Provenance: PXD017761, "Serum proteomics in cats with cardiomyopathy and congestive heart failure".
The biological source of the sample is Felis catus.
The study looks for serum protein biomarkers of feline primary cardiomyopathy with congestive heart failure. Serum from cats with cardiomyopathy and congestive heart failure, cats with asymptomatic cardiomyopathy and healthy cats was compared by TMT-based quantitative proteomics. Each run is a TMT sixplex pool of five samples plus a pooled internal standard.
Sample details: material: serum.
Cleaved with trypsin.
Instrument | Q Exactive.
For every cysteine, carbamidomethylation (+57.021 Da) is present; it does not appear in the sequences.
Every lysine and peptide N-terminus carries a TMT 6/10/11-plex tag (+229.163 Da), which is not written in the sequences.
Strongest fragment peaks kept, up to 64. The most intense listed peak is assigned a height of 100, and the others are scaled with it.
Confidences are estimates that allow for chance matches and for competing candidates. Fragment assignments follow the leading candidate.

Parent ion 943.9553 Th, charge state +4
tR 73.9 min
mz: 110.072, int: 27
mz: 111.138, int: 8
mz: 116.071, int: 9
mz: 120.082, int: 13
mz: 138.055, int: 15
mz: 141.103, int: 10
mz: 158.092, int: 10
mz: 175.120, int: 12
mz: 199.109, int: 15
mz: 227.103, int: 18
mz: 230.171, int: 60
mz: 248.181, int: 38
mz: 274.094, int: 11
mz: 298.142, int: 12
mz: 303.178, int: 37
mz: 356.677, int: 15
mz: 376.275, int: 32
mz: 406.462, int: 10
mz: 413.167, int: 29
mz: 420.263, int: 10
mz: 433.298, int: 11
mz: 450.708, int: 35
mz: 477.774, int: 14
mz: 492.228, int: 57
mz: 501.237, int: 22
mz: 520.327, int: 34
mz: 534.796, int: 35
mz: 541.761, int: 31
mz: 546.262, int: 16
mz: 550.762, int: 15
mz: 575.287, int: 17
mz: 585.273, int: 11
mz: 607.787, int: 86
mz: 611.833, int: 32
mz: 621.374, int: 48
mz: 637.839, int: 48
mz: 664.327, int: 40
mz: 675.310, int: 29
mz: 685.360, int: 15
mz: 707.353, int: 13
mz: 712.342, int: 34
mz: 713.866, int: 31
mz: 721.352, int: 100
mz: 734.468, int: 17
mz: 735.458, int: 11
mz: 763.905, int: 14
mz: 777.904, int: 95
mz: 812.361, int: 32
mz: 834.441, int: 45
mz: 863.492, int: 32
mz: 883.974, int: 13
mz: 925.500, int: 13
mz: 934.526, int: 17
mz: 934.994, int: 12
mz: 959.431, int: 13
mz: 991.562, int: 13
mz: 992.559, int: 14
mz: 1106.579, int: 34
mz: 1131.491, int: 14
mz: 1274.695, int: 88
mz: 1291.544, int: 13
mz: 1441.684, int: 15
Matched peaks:
y1 +R: 175.120
y2 +Q: 303.178
y4 +NE: 546.262
y5 +E: 675.310
y6 +H: 812.361
y7 +F: 959.431
y10 +CTA: 1291.544
b3 2+ +HKD: 420.263
b4 2+ +D: 477.774
b5 2+ +N: 534.796
b7 2+ +PG: 611.833
b8 2+ +F: 685.360
b9 2+ +G: 713.866
b10 2+ +Q: 777.904
b11 2+ +L: 834.441
b12 2+ +V: 883.974
y1-NH3: 158.092
b13-H2O 2+: 925.500
internal-PEAD: 413.167
H immonium: 110.072
F immonium: 120.082
whole tag: 230.171
Matches: {"HKDDNPGFGQLVTPEADAMCTAFHENEQR": 0.99}
Modifications: only the fixed ones
Elemental formula: C155[13C]8H248N44[15N]2O53S2
Precursor error: +3.9 ppm
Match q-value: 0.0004
From protein: Albumin (ALB, P49064)
Protein's organism: Felis catus
Precursor neutral mass: 3771.792 Da